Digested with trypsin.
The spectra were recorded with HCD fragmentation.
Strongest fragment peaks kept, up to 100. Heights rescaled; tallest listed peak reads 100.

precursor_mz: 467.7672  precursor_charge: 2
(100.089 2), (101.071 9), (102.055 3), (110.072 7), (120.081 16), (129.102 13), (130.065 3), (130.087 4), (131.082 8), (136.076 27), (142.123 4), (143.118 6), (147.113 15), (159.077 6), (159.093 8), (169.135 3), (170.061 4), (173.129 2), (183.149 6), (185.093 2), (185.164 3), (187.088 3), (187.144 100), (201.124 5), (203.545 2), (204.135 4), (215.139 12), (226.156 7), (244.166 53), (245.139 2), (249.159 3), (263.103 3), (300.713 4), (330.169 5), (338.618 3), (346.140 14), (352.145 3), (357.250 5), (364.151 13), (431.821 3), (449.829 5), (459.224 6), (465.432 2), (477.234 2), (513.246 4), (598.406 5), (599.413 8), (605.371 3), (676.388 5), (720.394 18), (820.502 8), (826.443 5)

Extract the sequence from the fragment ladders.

The precursor's neutral mass is 933.520 Da, given m/z 467.7672 and charge 2+.

y series, reading in from the C-terminus, initial value water plus a proton (19.018):
y1 147.113: +128.095 = K
y2 244.166: +97.053 = P
y3 357.250: +113.084 = L/I
y5 605.371: +248.121 = a gap that may be F + T (this step gives no order)
y6 720.394: +115.023 = D
Interval from the last y ion to the full peptide (MH+): 214.13 = a gap that may be L/I + T (this step gives no order)

b fragments, read from the N-terminus, starting with one proton (1.007):
b2 215.139: +214.132 = a gap that may be L/I + T (this step gives no order)
b3 330.169: +115.030 = D
b4 477.234: +147.065 = F

Across the two ladders, b 477.234 to the complement of y 357.250: 101.05 = T

Result: [gap 214.132]DFTLPK, incomplete where a mass is shown. Any L could be I.

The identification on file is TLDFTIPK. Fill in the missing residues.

214.132 Da is TL, whose residues add up to 214.132.
Whole peptide: calculated 933.517 Da, measured 933.520.

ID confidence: high, 99%
Fragment annotation:
| m/z | ion |
|---|---|
| 147.113 | y1 |
| 244.166 | y2 |
| 357.250 | y3 |
| 605.371 | y5 |
| 720.394 | y6 |
| 215.139 | b2 |
| 330.169 | b3 |
| 477.234 | b4 |
| 129.102 | y1-H2O |
| 130.087 | y1-NH3 |
| 226.156 | y2-H2O |
| 459.224 | b4-H2O |
| 187.144 | a2 |
| 263.103 | int(DF) |
| 346.140 | int(DFT-H2O) |
| 364.151 | int(DFT) |
| 120.081 | imm F |